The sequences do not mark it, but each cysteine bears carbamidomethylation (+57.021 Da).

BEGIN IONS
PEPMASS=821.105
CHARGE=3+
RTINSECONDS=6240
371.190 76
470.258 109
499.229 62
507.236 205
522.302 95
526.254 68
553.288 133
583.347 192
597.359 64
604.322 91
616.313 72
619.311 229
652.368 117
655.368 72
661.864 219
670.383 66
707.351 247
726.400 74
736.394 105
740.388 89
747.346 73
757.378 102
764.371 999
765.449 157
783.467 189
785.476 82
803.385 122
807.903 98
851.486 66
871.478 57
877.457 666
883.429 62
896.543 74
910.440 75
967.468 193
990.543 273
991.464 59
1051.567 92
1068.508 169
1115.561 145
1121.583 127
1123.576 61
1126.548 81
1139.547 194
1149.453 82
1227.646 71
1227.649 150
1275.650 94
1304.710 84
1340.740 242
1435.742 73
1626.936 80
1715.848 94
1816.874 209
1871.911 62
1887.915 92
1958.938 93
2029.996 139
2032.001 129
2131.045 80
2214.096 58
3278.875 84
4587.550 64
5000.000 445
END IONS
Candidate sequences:
  IQEVISLLEDSLMLLGSLMSNR | confident
Molecular formula: C106H185N27O35S2 | Calculated mass: 2460.2968 Da | Share of listed intensity explained: 44% | Backbone bonds with an ion: 13 of 21 | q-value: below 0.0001 | Observed mass: 2460.293 Da | Order taken from the database: I1-E3, E9-S11, S17-L18, M19-R22
Labelled peaks:
371.190,b3+
470.258,b4+
507.236,y4+
583.347,b5+
652.368,b6-H2O+
670.383,b6+
707.351,y6+
747.346,y7-NH3+
764.371,y7+
765.449,b7-H2O+
783.467,b7+
877.457,y8+
896.543,b8+
990.543,y9+
1121.583,y10+
1123.576,b10-NH3+
1227.646,b11+
1340.740,b12+

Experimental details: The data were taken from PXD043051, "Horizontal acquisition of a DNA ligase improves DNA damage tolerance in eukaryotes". The specimen is from Adineta vaga. Recorded for this sample: material: whole animal soluble protein extract. Enzymatic digestion was performed using trypsin. MS used: timsTOF Pro.